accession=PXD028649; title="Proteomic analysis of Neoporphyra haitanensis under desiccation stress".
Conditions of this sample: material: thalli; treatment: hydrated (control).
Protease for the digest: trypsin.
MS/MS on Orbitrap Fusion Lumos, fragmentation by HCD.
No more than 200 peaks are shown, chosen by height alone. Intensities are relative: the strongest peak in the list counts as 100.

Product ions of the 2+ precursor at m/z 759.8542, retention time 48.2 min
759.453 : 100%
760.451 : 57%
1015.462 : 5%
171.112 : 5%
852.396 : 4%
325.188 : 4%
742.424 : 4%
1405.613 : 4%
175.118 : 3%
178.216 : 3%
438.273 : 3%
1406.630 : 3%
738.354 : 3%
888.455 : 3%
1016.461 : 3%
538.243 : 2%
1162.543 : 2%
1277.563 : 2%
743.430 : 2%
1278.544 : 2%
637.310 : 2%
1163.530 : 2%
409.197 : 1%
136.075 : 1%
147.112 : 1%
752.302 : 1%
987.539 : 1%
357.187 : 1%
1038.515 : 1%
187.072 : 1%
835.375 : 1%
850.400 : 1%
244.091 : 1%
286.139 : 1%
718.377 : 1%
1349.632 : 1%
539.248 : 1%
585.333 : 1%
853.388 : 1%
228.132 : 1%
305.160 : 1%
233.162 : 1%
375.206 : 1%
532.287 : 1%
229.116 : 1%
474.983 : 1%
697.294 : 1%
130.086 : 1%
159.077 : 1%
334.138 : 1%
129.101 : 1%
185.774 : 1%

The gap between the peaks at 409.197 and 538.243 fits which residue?
The gap equals 129.046 and corresponds to glutamate (E), which has a residue mass of 129.043.

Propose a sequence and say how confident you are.
IGADFYNTVEMMK
ID confidence: almost certain, 99%

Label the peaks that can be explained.
129.10 is y1-H2O+, 130.09 is y1-NH3+, 136.08 is imm. Y, 147.11 is y1+, 159.08 is AD-CO internal, 171.11 is b2+, 187.07 is AD internal, 244.09 is GAD internal, 334.14 is ADF internal, 409.20 is y3+, 538.24 is y4+, 539.25 is y4+ 13C, 637.31 is y5+, 738.35 is y6+, 835.38 is y7-NH3+, 852.40 is y7+, 1015.46 is y8+, 1016.46 is y8+ 13C, 1162.54 is y9+, 1277.56 is y10+, 1405.61 is y12+

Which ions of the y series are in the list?
y1, y3, y4, y5, y6, y7, y8, y9, y10 and y12.

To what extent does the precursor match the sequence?
Taking 759.8520 as the calculated m/z, the error equals +2.9 ppm.

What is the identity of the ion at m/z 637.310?
m/z 637.310 is y5+: the last 5 residues (VEMMK), charge 1+.